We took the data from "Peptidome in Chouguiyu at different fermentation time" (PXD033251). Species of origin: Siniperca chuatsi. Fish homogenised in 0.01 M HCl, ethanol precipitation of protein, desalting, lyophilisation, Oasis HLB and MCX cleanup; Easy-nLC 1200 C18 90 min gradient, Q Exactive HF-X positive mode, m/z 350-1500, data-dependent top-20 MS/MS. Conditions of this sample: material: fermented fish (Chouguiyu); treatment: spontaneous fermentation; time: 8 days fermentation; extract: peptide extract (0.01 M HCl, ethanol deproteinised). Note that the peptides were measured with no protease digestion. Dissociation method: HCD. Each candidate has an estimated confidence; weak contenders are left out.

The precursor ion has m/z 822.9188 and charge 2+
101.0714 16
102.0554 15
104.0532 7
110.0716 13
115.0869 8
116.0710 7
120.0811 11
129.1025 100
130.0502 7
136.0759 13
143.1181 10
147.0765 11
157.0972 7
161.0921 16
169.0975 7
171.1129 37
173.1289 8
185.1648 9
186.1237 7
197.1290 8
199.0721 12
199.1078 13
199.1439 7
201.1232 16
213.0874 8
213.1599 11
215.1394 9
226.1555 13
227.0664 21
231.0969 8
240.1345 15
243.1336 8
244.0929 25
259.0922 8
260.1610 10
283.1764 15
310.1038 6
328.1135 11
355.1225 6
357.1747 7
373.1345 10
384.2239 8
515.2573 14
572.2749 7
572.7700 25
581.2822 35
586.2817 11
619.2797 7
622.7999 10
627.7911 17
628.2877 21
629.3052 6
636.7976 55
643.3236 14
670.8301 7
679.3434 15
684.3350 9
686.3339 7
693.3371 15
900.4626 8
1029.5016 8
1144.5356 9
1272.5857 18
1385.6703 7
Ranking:
  TPGKMQGSLEDQIVAA (secure)
Modified residues: none | Chemical formula: C69H117N19O25S | Calculated mass: 1643.8189 Da | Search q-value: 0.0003 | Observed mass: 1643.823 Da
Peak assignments: 636.7976 (b12 2+), 171.1129 (a2), 572.7700 (b11 2+), 628.2877 (b12-NH3 2+), 1272.5857 (b12), 627.7911 (b12-H2O 2+), 101.0714 (Imm-Q), 161.0921 (y2), 283.1764 (internal PGK), 693.3371 (b13 2+), 102.0554 (Imm-E), 515.2573 (b5), 643.3236 (b6), 199.1078 (b2), 260.1610 (y3), 373.1345 (internal EDQ), 1144.5356 (b11), 684.3350 (b13-H2O 2+), 1029.5016 (b10), 900.4626 (b9), 384.2239 (b4), 357.1747 (internal DQI), 1385.6703 (b13), 104.0532 (Imm-M), 355.1225 (internal EDQ-H2O)